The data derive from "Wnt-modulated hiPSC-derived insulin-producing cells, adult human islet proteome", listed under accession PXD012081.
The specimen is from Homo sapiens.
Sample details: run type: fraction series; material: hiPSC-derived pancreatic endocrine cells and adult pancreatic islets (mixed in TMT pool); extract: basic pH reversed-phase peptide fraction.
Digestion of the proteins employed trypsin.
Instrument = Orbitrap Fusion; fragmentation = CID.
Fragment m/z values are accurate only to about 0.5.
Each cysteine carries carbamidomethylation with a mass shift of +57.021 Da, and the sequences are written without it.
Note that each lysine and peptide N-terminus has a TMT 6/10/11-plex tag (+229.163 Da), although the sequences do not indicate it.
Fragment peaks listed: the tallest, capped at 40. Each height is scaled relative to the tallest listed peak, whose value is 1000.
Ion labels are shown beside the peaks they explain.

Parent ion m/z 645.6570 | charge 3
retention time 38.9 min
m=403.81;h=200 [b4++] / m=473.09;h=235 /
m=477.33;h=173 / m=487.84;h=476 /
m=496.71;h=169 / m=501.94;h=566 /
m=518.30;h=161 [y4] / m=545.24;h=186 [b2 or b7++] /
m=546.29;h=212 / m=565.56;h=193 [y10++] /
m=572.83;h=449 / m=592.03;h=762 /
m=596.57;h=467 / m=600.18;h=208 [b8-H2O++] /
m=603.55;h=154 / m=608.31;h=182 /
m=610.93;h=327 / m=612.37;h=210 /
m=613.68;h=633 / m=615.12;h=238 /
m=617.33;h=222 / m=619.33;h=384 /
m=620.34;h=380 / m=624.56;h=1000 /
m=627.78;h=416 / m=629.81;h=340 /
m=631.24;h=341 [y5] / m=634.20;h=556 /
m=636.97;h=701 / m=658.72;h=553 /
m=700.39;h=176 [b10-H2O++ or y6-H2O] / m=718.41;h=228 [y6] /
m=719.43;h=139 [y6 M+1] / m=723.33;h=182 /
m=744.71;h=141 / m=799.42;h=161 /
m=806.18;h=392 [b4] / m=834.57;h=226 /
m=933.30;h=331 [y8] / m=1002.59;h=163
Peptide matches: {"WENM[Oxidation]PVSQSLQTNR": "strong"}
Calculated monoisotopic mass: 1933.9519 Da | Error: -1.4 ppm | Explained intensity: 19% | Backbone bonds with an ion: 5 of 13 | Taxon: Homo sapiens | Stretches of unproven order: W1-M4, P5-V6, S7-Q8, Q11-R14